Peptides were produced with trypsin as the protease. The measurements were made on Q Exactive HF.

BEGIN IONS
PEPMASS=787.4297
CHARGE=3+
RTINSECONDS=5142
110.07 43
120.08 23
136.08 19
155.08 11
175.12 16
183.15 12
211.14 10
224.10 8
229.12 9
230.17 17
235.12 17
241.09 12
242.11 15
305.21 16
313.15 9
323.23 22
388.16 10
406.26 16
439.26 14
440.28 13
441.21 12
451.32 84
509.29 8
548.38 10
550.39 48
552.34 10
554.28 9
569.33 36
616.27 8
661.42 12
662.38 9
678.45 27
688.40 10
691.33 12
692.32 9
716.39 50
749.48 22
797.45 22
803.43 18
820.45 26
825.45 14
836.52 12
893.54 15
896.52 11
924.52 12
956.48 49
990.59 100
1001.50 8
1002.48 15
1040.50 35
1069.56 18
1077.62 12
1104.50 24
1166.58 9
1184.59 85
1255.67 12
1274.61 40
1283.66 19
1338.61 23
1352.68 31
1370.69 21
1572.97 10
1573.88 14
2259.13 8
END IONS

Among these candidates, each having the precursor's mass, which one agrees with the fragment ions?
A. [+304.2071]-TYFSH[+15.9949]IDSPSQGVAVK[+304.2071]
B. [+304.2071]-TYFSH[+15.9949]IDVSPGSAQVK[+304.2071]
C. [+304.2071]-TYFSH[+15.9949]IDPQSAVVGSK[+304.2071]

Answer: B
Matching the b and y ions to the spectrum gives 9 for A, 17 for B and 8 for C.

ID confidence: 0.90
Peaks accounted for:
- 110.07: Imm-H
- 120.08: Imm-F
- 136.08: Imm-Y
- 155.08: int(PG)
- 224.10: int(SPG-H2O)
- 229.12: int(ID)
- 241.09: int(SH[+15.9949])
- 242.11: int(SPG)
- 305.21: intact tag
- 313.15: int(PGSA)
- 388.16: int(FSH[+15.9949])
- 406.26: b1
- 441.21: int(PGSAQ)
- 451.32: y1
- 550.39: y2
- 569.33: b2
- 661.42: y3-NH3
- 678.45: y3
- 688.40: a3
- 716.39: b3
- 749.48: y4
- 803.43: b4
- 836.52: y5
- 893.54: y6
- 956.48: b5
- 990.59: y7
- 1069.56: b6
- 1077.62: y8
- 1166.58: b7-H2O
- 1184.59: b7
- 1255.67: a8
- 1283.66: b8
- 1352.68: b9-H2O
- 1370.69: b9